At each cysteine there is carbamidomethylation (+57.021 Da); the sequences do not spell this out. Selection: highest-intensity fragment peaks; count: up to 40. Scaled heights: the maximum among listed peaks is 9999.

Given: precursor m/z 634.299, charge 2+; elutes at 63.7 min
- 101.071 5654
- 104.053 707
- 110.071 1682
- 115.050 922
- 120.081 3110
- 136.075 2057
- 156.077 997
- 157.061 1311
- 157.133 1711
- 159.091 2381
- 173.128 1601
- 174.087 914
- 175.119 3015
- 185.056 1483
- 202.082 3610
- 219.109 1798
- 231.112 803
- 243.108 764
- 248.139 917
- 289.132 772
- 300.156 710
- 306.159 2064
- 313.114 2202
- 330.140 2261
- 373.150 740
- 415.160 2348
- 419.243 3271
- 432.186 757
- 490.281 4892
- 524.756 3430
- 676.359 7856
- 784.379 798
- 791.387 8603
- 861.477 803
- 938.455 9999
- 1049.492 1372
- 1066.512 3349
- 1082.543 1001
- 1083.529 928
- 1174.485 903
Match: SNQFDWALMR (99%)
PTMs: none
Theoretical neutral mass: 1266.5815 Da
Share of listed intensity explained: 77%
Bond coverage: 8 of 9
From protein: Leucine-rich PPR motif-containing protein, mitochondrial (LRPPRC, P42704)
Location: 80-89
Residues whose order the peaks leave open: S1-N2
Peak labels: y7 (938.46); y6 (791.39); y5 (676.36); immonium Q (101.07); y4 (490.28); b2 (202.08); y8-18^2 (524.76); y8 (1066.51); y3 (419.24); immonium F (120.08); y1 (175.12); immonium W (159.09); b3 (330.14); b3-17 (313.11); y2 (306.16); b2-17 (185.06); y8-17 (1049.49); a2 (174.09); y2-17 (289.13); int(NQ) (243.11); int(DWA) (373.15); immonium M (104.05)

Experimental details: The sample was obtained from Homo sapiens. Fragmentation type: HCD.